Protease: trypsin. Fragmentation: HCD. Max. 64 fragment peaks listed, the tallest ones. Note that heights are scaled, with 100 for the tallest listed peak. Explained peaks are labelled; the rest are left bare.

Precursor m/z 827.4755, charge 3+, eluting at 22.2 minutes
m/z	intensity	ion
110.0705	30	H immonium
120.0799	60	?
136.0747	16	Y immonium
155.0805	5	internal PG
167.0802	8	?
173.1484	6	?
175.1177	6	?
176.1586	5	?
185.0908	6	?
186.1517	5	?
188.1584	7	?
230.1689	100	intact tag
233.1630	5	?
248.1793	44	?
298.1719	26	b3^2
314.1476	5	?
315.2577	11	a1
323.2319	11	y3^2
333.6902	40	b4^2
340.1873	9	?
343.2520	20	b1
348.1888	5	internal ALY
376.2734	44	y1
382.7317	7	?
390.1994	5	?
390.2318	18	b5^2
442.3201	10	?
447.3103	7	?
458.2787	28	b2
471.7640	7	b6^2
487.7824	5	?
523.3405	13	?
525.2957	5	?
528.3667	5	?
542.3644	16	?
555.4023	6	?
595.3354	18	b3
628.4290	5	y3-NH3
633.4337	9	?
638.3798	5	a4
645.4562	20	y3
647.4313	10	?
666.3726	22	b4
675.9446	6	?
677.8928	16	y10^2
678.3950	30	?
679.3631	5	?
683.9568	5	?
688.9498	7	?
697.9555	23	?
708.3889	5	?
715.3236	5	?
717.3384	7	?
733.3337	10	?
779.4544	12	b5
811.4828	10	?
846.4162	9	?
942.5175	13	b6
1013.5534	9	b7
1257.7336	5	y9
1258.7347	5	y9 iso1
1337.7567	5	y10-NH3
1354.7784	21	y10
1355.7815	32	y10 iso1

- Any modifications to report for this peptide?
  Yes, the peptide bears a TMT 6/10/11-plex tag on the N-terminus and a TMT 6/10/11-plex tag on K18.

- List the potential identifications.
  [+229.1629]-LDHALYALPGPTIEDLRK[+229.1629]
Estimated probability: 99%

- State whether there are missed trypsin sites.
  Cleavage was missed after R17, for a total of 1.

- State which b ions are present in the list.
  b1, b2, b3, b4, b5, b6 and b7.